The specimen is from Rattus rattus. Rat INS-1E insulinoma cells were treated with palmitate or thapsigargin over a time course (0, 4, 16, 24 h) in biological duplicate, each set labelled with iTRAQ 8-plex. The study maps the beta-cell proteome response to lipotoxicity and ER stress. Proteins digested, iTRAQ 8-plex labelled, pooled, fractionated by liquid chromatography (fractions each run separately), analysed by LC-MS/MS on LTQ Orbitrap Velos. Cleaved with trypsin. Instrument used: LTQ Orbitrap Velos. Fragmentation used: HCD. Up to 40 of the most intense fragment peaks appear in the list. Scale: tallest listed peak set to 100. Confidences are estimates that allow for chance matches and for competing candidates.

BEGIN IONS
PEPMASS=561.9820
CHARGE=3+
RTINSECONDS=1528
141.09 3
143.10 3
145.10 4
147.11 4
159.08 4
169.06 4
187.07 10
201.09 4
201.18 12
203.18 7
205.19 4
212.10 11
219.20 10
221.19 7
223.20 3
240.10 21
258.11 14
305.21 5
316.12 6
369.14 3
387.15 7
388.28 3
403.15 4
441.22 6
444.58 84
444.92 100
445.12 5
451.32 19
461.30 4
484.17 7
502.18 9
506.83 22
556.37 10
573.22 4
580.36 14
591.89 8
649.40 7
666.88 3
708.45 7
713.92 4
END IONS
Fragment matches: 159.08 -> a2 | 169.06 -> b2-H2O | 187.07 -> b2 | 240.10 -> b3-H2O | 258.11 -> b3 | 305.21 -> whole tag | 316.12 -> int. AED | 369.14 -> b4-H2O | 387.15 -> b4 | 403.15 -> int. SAED | 451.32 -> y1 | 484.17 -> b5-H2O | 502.18 -> b5 | 506.83 -> y3++ | 556.37 -> y4++ | 573.22 -> b6 | 580.36 -> y2 | 591.89 -> y5++ | 649.40 -> y6++ | 713.92 -> y7++
Peptide: [Acetyl]-GSAEDAVK[iTRAQ8plex]EK[iTRAQ8plex], 0.99
Mods: acetylation on the N-terminus, an iTRAQ 8-plex tag on K8 and an iTRAQ 8-plex tag on K10
Calculated monoisotopic mass: 1682.9300 Da
Precursor error: -3.5 ppm
Matched intensity: 39%
Protein: Small G protein signaling modulator 2 (Sgsm2, A0A0U1RS33)
Location: 2-11